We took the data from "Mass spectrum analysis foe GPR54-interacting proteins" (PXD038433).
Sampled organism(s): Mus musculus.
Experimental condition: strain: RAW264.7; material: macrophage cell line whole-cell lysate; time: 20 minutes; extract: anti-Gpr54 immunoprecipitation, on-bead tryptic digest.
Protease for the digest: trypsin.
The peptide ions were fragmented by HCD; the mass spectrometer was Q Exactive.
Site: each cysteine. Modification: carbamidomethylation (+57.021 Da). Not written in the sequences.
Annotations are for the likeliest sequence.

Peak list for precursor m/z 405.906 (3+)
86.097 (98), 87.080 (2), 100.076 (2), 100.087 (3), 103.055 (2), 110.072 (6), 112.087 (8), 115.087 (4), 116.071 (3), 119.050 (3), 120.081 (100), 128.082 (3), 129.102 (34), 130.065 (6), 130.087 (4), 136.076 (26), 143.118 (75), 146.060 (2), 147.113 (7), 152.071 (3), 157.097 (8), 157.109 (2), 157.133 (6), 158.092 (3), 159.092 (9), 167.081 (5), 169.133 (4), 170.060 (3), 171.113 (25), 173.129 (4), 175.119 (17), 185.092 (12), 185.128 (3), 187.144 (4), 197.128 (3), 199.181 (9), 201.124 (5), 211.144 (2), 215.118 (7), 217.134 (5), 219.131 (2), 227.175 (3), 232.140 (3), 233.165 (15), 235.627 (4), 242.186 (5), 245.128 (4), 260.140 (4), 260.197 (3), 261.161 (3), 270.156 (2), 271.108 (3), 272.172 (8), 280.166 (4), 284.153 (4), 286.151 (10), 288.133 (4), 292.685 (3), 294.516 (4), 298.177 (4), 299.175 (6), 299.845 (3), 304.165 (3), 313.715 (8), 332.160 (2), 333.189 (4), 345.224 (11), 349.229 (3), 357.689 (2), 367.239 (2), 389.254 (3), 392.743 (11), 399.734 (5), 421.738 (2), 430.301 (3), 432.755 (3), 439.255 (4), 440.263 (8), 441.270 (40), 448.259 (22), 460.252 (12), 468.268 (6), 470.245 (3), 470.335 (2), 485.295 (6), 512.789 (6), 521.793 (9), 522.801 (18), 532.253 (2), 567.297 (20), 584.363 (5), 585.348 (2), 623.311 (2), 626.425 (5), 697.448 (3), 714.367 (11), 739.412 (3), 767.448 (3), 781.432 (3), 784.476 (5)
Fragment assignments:
| m/z | ion |
|---|---|
| 175.119 | y1 +R |
| 333.189 | y3 +SA |
| 470.245 | y4 +H |
| 235.627 | y4^2 |
| 567.297 | y5 +P |
| 284.153 | y5^2 |
| 714.367 | y6 +F |
| 357.689 | y6^2 |
| 421.738 | y7^2 +K |
| 261.161 | b2 +FI |
| 157.109 | y1-H2O |
| 158.092 | y1-NH3 |
| 512.789 | b9-NH3^2 |
| 233.165 | a2 |
| 389.254 | int. LKF |
| 86.097 | immonium L/I |
| 110.072 | immonium H |
| 112.087 | immonium R-NH3 |
| 120.081 | immonium F |
Call: FILKFPHSAR (prob. 0.90)
Share of listed intensity explained: 35%
Cleavages seen: 7 of 9
Neutral mass: 1214.696 Da
Termini: one end was not made by the enzyme
Order not shown by the fragments: F1-I2, S8-A9